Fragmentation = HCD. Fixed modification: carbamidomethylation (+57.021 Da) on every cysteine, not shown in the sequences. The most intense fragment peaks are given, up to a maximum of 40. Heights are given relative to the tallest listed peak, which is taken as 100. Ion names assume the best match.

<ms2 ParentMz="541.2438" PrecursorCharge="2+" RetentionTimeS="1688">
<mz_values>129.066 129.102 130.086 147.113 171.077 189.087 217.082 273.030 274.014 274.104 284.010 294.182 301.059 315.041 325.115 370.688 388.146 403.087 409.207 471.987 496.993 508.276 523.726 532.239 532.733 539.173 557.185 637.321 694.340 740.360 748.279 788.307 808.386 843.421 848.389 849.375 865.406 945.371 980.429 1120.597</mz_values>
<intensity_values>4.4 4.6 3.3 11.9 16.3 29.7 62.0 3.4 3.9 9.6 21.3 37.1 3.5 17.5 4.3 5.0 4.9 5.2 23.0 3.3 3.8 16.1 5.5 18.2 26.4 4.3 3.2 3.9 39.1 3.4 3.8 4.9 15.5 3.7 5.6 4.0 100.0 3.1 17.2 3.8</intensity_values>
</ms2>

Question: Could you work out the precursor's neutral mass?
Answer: That works out to 1080.473 Da: (m/z − 1.00728) × 2.

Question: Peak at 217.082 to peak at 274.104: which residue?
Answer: The match is glycine (G): gap 57.022, residue mass 57.021.

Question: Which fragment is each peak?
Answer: {"y8": 865.406, "b2": 217.082, "y6": 694.340, "y2": 294.182, "a2": 189.087, "precursor-NH3^2": 532.733, "y3": 409.207, "precursor-H2O^2": 532.239, "y9": 980.429, "y4": 508.276, "y7": 808.386, "y1": 147.113, "b3": 274.104, "b8": 788.307, "b4": 388.146, "y1-H2O": 129.102, "y5": 637.321, "y1-NH3": 130.086, "b6-NH3": 557.185}

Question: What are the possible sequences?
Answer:
  TDGNGEVDFK | 99%

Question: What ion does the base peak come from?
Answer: m/z 865.406 = y8; the last 8 residues (GNGEVDFK), charge 1+.

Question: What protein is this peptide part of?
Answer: Calcineurin subunit B type 1 (PPP3R1, P63098), residues 64 to 73.